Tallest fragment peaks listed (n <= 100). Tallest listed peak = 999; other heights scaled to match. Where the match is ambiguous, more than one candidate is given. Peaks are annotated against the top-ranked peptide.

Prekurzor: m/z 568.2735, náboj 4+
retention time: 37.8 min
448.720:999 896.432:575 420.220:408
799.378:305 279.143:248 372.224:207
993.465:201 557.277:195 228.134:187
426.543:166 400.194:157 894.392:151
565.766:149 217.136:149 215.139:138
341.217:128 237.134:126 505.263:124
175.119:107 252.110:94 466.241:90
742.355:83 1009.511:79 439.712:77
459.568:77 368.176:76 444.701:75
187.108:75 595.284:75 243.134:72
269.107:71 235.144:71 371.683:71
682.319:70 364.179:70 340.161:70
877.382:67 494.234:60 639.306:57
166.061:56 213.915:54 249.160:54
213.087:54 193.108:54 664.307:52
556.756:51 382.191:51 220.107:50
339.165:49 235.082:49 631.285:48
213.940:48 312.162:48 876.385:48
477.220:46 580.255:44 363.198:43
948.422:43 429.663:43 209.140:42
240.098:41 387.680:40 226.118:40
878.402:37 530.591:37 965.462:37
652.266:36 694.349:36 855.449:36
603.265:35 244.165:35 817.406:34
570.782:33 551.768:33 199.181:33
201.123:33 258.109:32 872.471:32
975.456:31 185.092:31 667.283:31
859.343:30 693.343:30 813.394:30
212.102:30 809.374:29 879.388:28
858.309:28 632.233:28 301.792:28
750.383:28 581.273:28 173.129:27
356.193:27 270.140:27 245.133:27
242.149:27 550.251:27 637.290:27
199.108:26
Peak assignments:
175.119	y1
363.198	y3
420.220	y4
557.277	y5
279.143	y5^2+
742.355	y8
371.683	y8^2+
799.378	y9
400.194	y9^2+
896.432	y10
448.720	y10^2+
1009.511	y11
505.263	y11^2+
570.782	y12^2+
639.306	y13^2+
426.543	y13^3+
459.568	y14^3+
243.134	b2
494.234	b4
595.284	b5
682.319	b6
894.392	b8
993.465	b9
565.766	b10^2+
631.285	b11^2+
270.140	y5-18^2+
439.712	y10-18^2+
339.165	b3-18
664.307	b6-18
876.385	b8-18
975.456	b9-18
556.756	b10-18^2+
215.139	a2
466.241	a4
965.462	a9
185.092	SP internal
209.140	VH-28 internal
212.102	PGG internal
213.087	PD internal
217.136	ML-28 internal
237.134	VH internal
245.133	ML internal
252.110	NH internal
269.107	HM internal
340.161	PGGGA internal
368.176	VHM internal
382.191	HML internal
477.220	PGGGAH internal
580.255	PDVHM internal
693.343	PDVHML internal
Potential peptides:
1) LENHTSPDVHMLPGGGAHGSTR 99%
Molecular formula: C94H148N32O32S
Share of listed intensity explained: 72%
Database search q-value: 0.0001
From protein: Potassium voltage-gated channel subfamily B member 1 (Kcnb1, Q03717)
Protein positions: 832-853
Order not fixed by the main ion series: L1-E2, N3-H4, P7-D8, G15-A17, S20-T21

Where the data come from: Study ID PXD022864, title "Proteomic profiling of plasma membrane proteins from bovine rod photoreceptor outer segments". Species listed for the study: Bos taurus and Mus musculus. Recorded for this sample: material: retina serial section; section number: 3. Enzyme: trypsin. Fragmentation: HCD; instrument: Q Exactive HF.